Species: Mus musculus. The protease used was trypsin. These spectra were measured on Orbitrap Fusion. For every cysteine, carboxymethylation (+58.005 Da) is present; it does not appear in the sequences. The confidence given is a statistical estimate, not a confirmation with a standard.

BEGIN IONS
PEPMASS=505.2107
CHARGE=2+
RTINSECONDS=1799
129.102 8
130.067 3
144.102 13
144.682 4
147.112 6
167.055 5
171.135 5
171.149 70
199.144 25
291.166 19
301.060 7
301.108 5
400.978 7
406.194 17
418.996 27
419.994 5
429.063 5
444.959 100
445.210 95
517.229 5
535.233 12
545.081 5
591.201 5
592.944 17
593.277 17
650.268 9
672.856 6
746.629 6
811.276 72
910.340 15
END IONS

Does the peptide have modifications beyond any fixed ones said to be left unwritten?
Yes, record deamidation on N6.

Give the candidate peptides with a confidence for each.
* VVCDEN(deam)GSK	99%

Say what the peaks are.
y1-H2O at 129.102, y1 at 147.112, a2 at 171.149, b2 at 199.144, y3 at 291.166, y4 at 406.194, y5-H2O at 517.229, y5 at 535.233, y6 at 650.268, y7 at 811.276, y8 at 910.340